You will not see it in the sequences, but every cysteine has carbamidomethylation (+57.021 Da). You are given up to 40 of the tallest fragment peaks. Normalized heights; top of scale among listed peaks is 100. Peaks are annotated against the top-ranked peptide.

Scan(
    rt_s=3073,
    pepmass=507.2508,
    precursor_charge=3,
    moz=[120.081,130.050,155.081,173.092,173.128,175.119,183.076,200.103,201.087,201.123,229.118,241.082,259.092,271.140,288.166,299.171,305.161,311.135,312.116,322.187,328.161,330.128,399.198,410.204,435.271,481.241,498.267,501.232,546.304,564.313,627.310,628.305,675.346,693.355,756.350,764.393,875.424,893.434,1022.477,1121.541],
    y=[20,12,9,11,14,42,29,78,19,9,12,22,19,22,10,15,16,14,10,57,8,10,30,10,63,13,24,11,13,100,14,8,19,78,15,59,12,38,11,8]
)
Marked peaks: 175.119: y1 +R; 322.187: y2 +F; 435.271: y3 +L; 564.313: y4 +E; 693.355: y5 +E; 764.393: y6 +A; 893.434: y7 +E; 1022.477: y8 +E; 1121.541: y9 +V; 200.103: b2 +AQ; 271.140: b3 +A; 399.198: b4 +Q; 498.267: b5 +V; 627.310: b6 +E; 756.350: b7 +E; 305.161: y2-NH3; 546.304: y4-H2O; 675.346: y5-H2O; 875.424: y7-H2O; 183.076: b2-NH3; 481.241: b5-NH3; 173.092: int EA-CO; 201.087: int EA; 201.123: int VE-CO; 229.118: int VE; 241.082: int EE-H2O; 259.092: int EE; 299.171: int AQV; 312.116: int EEA-H2O; 328.161: int QAQ; 330.128: int EEA; 120.081: F immonium
Peptide call: AQAQVEEAEELFR (confidence 99%)
Elemental formula: C65H102N18O24 | Explained intensity: 91% | Backbone bonds with an ion: 11 of 12 | From protein: Potassium voltage-gated channel subfamily V member 2 (KCNV2, Q8TDN2) | Observed mass: 1518.731 Da | Order not fixed by the main ion series: A1-Q2

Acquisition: Material from Homo sapiens was analysed. Proteins were cut into peptides with trypsin. Fragmentation type: HCD.